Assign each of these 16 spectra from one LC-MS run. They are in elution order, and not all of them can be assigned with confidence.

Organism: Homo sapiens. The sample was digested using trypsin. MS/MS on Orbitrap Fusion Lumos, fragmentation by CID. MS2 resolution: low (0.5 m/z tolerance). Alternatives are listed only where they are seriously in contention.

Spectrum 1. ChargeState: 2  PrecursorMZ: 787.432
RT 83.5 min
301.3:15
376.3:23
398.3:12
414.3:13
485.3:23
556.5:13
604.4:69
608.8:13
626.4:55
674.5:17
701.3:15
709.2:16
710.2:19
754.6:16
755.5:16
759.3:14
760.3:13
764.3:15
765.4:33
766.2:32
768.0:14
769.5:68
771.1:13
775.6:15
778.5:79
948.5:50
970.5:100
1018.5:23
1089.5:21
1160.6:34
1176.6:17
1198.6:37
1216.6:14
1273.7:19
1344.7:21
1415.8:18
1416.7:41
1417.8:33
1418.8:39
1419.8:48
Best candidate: [TMT6plex]-ALAAGGYDVEK[TMT6plex] with a sodium ion in place of a proton (+21.982 Da) (unlocalised), 90%
From protein: Histone H1.5 (H1-5, P16401)
Location: 68-78
Species: Homo sapiens
Peak labels: 376.3: y(1), 604.4: y(3), 1018.5: y(7), 1089.5: y(8), 1160.6: y(9), 1273.7: y(10), 301.3: b(1), 414.3: b(2), 485.3: b(3), 556.5: b(4), 970.5: b(8), 1198.6: b(10), 778.5: p-H2O^2+

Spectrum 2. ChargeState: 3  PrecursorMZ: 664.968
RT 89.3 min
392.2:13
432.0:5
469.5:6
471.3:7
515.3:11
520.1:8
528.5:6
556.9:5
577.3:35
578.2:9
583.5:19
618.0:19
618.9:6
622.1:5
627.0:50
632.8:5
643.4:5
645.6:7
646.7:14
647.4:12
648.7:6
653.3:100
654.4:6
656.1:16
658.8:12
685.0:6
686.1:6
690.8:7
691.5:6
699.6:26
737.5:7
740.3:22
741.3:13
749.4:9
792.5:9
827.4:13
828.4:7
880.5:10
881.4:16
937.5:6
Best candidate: [TMT6plex]-EGVFSMGNNSYGQC[Carbamidomethyl]GR selected as M+1, 98%
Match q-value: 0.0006
From protein: RCC1-like G exchanging factor-like protein (RCC1L, Q96I51)
Location: 193-208
Species: Homo sapiens
Peak labels: 392.2: y(3), 577.3: y(5), 740.3: y(6), 827.4: y(7), 471.3: y(8)^2+, 556.9: y(10)^2+, 515.3: b(3), 749.4: b(5), 880.5: b(6), 937.5: b(7), 583.5: b(9)^2+, 627.0: b(10)^2+, 618.0: b(10)-H2O^2+, 658.8: p-H2O^3+, 578.2: y(5) isotope, 741.3: y(6) isotope, 828.4: y(7) isotope

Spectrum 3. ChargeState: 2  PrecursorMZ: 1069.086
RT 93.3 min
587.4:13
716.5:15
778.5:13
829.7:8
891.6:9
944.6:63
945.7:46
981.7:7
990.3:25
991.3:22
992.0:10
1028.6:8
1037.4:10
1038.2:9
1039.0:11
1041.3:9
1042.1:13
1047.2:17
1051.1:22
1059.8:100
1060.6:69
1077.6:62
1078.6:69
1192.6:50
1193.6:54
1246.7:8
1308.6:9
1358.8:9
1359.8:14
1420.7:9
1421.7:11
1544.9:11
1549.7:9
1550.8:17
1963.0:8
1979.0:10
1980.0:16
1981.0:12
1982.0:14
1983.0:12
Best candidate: [TMT6plex]-K[TMT6plex]EIDDSVLGQTGPYR selected as M+1, 95%
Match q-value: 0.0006
From protein: Mitochondrial import inner membrane translocase subunit TIM44 (TIMM44, O43615)
Location: 188-202
Species: Homo sapiens
Peak labels: 778.5: y(7), 891.6: y(8), 1077.6: y(10), 1192.6: y(11), 1420.7: y(13), 1549.7: y(14), 587.4: b(1), 716.5: b(2), 829.7: b(3), 944.6: b(4), 1358.8: b(8), 981.7: b(14)^2+, 1059.8: p-H2O^2+, 945.7: b(4) isotope

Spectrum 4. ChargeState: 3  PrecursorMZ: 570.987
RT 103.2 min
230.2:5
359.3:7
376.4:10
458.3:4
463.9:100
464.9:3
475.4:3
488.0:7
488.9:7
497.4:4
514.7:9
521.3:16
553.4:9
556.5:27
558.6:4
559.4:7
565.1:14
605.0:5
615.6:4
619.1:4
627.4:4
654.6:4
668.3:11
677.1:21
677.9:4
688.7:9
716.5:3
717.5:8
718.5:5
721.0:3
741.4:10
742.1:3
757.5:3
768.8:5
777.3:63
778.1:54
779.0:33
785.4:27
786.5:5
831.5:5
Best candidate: no confident match

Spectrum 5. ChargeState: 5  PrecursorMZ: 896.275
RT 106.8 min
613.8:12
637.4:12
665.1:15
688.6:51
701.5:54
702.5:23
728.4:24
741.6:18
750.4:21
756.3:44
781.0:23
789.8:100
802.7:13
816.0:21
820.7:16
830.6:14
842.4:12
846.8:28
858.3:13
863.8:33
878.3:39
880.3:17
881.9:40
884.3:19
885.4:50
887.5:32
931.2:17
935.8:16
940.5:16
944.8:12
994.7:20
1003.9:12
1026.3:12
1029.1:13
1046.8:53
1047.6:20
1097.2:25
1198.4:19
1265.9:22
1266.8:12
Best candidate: [TMT6plex]-VC[Carbamidomethyl]EVGPK[TMT6plex]EPAAAVAATATTTPATATTASASASSTGEPEVK[TMT6plex] selected as M+2, 55%
Peak labels: 701.5: y(4), 830.6: y(5), 887.5: y(6), 1046.8: y(20)^2+, 1097.2: y(21)^2+, 1198.4: y(23)^2+, 884.3: b(13)^2+, 702.5: y(4) isotope

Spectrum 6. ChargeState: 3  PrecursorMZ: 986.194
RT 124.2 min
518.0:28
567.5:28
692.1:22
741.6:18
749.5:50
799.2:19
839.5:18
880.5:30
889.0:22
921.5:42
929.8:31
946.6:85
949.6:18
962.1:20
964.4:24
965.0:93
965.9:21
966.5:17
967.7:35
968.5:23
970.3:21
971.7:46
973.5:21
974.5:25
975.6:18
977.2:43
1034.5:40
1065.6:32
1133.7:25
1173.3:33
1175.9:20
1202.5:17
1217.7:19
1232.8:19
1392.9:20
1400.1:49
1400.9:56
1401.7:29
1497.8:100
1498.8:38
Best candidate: [TMT6plex]-STTSGEELVVQVPVVDVQSNNFK[TMT6plex] plus a sodium ion in place of a proton (+21.982 Da), site not determined, 90%
From protein: Target of EGR1 protein 1 (TOE1, Q96GM8)
Location: 23-45
Species: Homo sapiens
Peak labels: 966.5: y(6), 1065.6: y(7), 1202.5: y(8), 1400.9: y(10), 1497.8: y(11), 749.5: y(11)^2+, 799.2: y(12)^2+, 962.1: y(15)^2+, 921.5: b(7), 1034.5: b(8), 518.0: b(8)^2+, 1133.7: b(9), 567.5: b(9)^2+, 1232.8: b(10), 946.6: b(16)^2+, 1217.7: b(21)^2+, 949.6: y(6)-NH3, 1401.7: y(10) isotope, 1498.8: y(11) isotope

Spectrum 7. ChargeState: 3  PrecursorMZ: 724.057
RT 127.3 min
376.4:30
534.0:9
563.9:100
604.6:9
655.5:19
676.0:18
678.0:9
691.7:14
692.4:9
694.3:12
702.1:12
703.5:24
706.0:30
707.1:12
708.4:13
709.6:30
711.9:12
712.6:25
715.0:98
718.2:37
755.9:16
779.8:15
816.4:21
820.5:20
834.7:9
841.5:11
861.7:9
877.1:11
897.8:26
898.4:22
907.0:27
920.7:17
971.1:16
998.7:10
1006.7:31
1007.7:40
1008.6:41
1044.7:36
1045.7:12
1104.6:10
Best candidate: [TMT6plex]-TSLATILDGGEENLEK[TMT6plex] with a sodium ion in place of a proton (+21.982 Da); the site is not settled, 90%
From protein: Negative elongation factor C/D (NELFCD, Q8IXH7)
Location: 207-222
Species: Homo sapiens
Peak labels: 376.4: y(1), 861.7: y(5), 563.9: y(8)^2+, 678.0: y(10)^2+, 820.5: y(13)^2+, 877.1: y(14)^2+, 920.7: y(15)^2+, 703.5: b(5), 816.4: b(6), 1044.7: b(8), 655.5: b(11)^2+, 898.4: b(15)^2+, 718.2: p-H2O^3+, 1045.7: b(8) isotope

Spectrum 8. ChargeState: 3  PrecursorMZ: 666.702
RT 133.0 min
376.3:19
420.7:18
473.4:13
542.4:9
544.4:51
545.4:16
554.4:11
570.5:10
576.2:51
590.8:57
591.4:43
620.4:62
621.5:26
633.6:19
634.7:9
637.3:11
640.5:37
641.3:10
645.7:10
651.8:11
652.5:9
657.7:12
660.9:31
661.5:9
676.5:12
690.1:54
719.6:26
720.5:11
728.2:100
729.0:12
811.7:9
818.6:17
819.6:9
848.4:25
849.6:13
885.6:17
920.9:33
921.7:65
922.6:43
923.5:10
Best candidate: [TMT6plex]-AQDEGLLSDVVPFK[TMT6plex] with a sodium ion in place of a proton (+21.982 Da) (unlocalised), 90%
From protein: Trifunctional enzyme subunit beta, mitochondrial (HADHB, P55084)
Location: 255-268
Species: Homo sapiens
Peak labels: 376.3: y(1), 620.4: y(3), 818.6: y(5), 652.5: y(10)^2+, 728.2: y(11)^2+, 544.4: b(3), 590.8: b(9)^2+, 640.5: b(10)^2+, 690.1: b(11)^2+, 848.4: b(6)-NH3, 719.6: y(4) or y(11)-NH3^2+, 660.9: p-H2O^3+, 545.4: b(3) isotope, 621.5: y(3) isotope, 819.6: y(5) isotope

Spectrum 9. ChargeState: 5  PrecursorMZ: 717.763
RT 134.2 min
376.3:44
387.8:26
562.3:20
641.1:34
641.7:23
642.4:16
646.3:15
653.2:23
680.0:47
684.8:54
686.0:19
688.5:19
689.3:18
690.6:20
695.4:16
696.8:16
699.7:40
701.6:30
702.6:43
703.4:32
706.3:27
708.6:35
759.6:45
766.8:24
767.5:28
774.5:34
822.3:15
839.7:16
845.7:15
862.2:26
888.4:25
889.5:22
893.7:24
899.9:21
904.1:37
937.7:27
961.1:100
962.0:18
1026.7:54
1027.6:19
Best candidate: [TMT6plex]-VK[TMT6plex]PEELESFC[Carbamidomethyl]EGGMLDSDTLNPDWK[TMT6plex] selected as M+1, 98%
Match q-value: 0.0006
From protein: SR-related and CTD-associated factor 4 (SCAF4, O95104)
Location: 607-631
Species: Homo sapiens
Peak labels: 376.3: y(1), 562.3: y(2), 774.5: y(4), 387.8: y(4)^2+, 888.4: y(5), 642.4: b(7)^2+, 759.6: b(9)^2+, 839.7: b(10)^2+, 904.1: b(11)^2+, 961.1: b(13)^2+, 1026.7: b(14)^2+

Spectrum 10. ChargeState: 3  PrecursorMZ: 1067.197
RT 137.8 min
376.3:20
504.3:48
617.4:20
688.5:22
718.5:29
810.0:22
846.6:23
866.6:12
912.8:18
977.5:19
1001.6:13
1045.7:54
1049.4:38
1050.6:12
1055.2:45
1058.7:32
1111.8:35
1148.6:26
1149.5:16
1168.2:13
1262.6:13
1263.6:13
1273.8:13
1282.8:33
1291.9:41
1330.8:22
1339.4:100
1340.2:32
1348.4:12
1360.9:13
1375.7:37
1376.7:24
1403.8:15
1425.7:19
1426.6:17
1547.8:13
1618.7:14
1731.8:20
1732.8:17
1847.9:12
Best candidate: [TMT6plex]-LLEDGEDFNLGDALDSSN[Deamidated]SMQTIQK[TMT6plex], 45%; or [TMT6plex]-LLEDGEDFNLGDALDSSNSMQTIQK[TMT6plex] selected as M+1, 30%
Peak labels for the leading candidate: 376.3: y(1), 504.3: y(2), 617.4: y(3), 718.5: y(4), 846.6: y(5), 977.5: y(6), 912.8: y(15)^2+, 1001.6: b(7), 1148.6: b(8), 1262.6: b(9), 1375.7: b(10), 688.5: b(10)^2+, 1547.8: b(12), 1618.7: b(13), 810.0: b(13)^2+, 1731.8: b(14), 866.6: b(14)^2+, 1111.8: b(19)^2+, 1291.9: b(22)^2+, 1348.4: b(23)^2+, 1403.8: b(24)-H2O^2+, 1149.5: b(8) isotope, 1263.6: b(9) isotope, 1376.7: b(10) isotope, 1732.8: b(14) isotope

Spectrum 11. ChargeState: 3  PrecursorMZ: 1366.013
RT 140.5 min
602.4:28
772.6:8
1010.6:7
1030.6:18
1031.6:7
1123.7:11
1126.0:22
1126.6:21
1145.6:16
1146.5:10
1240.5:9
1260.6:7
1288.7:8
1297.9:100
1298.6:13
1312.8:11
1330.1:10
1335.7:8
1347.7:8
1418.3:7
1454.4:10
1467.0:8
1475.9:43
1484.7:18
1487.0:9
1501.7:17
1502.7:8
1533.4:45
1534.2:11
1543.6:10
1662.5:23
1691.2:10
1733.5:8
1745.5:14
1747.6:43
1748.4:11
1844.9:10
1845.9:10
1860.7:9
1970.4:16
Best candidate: [TMT6plex]-C[Carbamidomethyl]SEGSFLLTTFPRPVTVEPMDQLDDEEGLPEK[TMT6plex] selected as M+1, 25%; or [TMT6plex]-C[Carbamidomethyl]SEGSFLLTTFPRPVTVEPMDQ[Deamidated]LDDEEGLPEK[TMT6plex], 15%
Peak labels for the leading candidate: 602.4: y(3), 772.6: y(5), 1030.6: y(7), 1145.6: y(8), 1260.6: y(9), 1501.7: y(11), 1844.9: y(14), 1487.0: y(24)^2+, 1543.6: y(25)^2+, 1745.5: y(29)^2+, 1010.6: b(7), 1123.7: b(8), 1126.0: b(18)^2+, 1240.5: b(20)^2+, 1297.9: b(21)^2+, 1418.3: b(23)^2+, 1475.9: b(24)^2+, 1533.4: b(25)^2+, 1662.5: b(27)^2+, 1691.2: b(28)^2+, 1747.6: b(29)^2+, 1860.7: b(31)^2+, 1484.7: y(11)-NH3, 1288.7: b(21)-H2O^2+, 1467.0: b(24)-H2O^2+, 1031.6: y(7) isotope, 1146.5: y(8) isotope, 1502.7: y(11) isotope, 1845.9: y(14) isotope

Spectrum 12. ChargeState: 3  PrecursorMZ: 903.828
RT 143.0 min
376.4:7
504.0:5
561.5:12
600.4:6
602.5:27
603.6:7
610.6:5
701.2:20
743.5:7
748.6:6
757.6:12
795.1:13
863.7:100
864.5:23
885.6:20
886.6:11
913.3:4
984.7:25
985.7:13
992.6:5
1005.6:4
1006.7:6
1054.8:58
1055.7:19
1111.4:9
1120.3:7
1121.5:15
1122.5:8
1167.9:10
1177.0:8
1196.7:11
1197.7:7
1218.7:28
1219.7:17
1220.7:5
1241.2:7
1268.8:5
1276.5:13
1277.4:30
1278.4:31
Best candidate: [TMT6plex]-GAIETYQEVASLPDVPADLLK[TMT6plex] + a sodium ion in place of a proton (+21.982 Da) (site open), 90%
From protein: Aspartyl/asparaginyl beta-hydroxylase (ASPH, Q12797)
Location: 400-420
Species: Homo sapiens
Peak labels: 376.4: y(1), 602.5: y(3), 885.6: y(6), 984.7: y(7), 1218.7: y(9), 1120.3: y(18)^2+, 1177.0: y(19)^2+, 600.4: b(4), 992.6: b(7), 1121.5: b(8), 863.7: b(14)^2+, 913.3: b(15)^2+, 1054.8: b(18)^2+, 701.2: y(11)-H2O^2+, 561.5: y(8)^2+ or b(8)^2+, 795.1: y(13)^2+ or b(13)^2+, 1111.4: b(19)^2+ or y(18)-H2O^2+, 1167.9: b(20)^2+ or y(19)-H2O^2+, 603.6: y(3) isotope, 886.6: y(6) isotope, 985.7: y(7) isotope, 1122.5: b(8) isotope, 1219.7: y(9) isotope

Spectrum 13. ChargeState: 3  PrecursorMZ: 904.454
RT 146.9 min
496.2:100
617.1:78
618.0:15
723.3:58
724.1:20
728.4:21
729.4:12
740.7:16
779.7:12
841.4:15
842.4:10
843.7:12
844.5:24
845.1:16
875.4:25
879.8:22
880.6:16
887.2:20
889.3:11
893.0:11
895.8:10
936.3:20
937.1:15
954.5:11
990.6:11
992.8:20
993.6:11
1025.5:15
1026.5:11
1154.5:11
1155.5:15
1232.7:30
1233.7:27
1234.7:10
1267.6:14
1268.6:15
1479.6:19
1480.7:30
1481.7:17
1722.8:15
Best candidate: no confident match

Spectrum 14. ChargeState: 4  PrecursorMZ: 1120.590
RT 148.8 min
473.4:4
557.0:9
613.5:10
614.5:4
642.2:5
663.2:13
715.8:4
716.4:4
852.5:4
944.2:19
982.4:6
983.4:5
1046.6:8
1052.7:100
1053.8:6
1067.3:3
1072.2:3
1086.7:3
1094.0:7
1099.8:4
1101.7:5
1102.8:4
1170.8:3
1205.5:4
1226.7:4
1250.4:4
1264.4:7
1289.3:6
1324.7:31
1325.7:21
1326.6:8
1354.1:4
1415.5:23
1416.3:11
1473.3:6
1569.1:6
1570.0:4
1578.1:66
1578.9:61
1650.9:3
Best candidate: [TMT6plex]-EPWPLMELVPLDPEN[Deamidated]GQTSGEEAGLQPSK[TMT6plex]DEGVLK[TMT6plex] selected as M+1, 40%; or [TMT6plex]-EPWPLMELVPLDPENGQTSGEEAGLQPSK[TMT6plex]DEGVLK[TMT6plex] selected as M+2, 15%
Either deamidation, or the instrument picked a heavier isotope.
Peak labels for the leading candidate: 715.8: y(9)^2+, 1101.7: y(17)^2+, 1415.5: y(23)^2+, 944.2: y(23)^3+, 982.4: y(24)^3+, 1578.1: y(26)^2+, 1052.7: y(26)^3+, 642.2: b(3), 852.5: b(5), 557.0: b(7)^2+, 613.5: b(8)^2+, 1324.7: b(9), 663.2: b(9)^2+, 1325.7: b(9) isotope

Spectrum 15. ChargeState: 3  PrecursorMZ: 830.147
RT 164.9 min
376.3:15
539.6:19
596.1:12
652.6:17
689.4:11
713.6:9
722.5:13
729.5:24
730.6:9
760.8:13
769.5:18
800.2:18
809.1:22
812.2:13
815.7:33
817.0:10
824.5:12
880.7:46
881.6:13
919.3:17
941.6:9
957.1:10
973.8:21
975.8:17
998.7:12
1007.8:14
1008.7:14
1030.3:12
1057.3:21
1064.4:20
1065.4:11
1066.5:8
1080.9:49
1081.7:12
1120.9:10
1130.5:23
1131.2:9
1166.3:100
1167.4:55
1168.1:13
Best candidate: none found

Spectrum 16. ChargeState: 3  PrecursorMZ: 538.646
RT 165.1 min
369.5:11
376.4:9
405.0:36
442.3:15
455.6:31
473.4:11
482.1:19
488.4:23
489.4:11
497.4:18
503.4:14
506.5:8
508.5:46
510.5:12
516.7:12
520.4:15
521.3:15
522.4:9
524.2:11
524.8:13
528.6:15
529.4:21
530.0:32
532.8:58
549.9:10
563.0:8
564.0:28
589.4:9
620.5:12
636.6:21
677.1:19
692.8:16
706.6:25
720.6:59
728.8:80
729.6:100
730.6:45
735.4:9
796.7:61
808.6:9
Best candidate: [TMT6plex]-LVFC[Carbamidomethyl]LLELLSR with a sodium ion in place of a proton (+21.982 Da) (unlocalised), 40%; or [TMT6plex]-LMTC[Carbamidomethyl]SRFLK[TMT6plex], 15%
The fragments do not clearly separate these candidates.
Peak labels for the leading candidate: 636.6: y(10)^2+, 442.3: b(2), 589.4: b(3), 564.0: b(7)^2+, 620.5: b(8)^2+, 677.1: b(9)^2+, 720.6: b(10)^2+, 488.4: y(4) or b(6)^2+, 532.8: p-H2O^3+